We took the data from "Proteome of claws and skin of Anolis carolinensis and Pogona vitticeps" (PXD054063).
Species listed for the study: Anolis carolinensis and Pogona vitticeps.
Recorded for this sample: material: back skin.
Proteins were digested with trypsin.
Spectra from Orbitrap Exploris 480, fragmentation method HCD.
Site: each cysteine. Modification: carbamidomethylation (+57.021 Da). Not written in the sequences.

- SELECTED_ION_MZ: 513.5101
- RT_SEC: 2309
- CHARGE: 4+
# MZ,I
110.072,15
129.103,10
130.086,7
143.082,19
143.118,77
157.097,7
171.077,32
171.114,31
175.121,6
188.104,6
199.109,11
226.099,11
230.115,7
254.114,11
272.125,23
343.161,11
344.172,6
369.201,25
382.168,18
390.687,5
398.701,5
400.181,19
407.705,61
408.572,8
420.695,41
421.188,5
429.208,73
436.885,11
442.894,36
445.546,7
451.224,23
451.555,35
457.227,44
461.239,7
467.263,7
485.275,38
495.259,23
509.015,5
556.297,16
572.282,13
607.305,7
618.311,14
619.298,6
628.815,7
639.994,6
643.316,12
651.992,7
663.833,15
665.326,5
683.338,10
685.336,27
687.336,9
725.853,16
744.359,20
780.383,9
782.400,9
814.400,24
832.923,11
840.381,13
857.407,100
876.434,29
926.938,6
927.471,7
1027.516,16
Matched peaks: 175.121 = y(1) +R, 572.282 = y(5), 643.316 = y(6) +A, 780.383 = y(7) +H, 390.687 = y(7)^2, 619.298 = y(10)^2 +RWD, 725.853 = y(12)^2 +NV, 782.400 = y(13)^2 +L, 832.923 = y(14)^2 +T, 876.434 = y(15)^2 +S, 618.311 = y(16)^3 +T, 651.992 = y(17)^3 +T, 199.109 = b(2) +PT, 171.114 = a(2), 110.072 = H immonium
Suggested sequence: PTTSTLNVRWDHAEGNPR 99%
Precursor error: +6.4 ppm
Matched intensity: 16%
Backbone bonds with an ion: 11 of 17
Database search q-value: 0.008
Neutral mass: 2050.011 Da
Order not shown by the fragments: N7-V8, R9-D11, E14-P17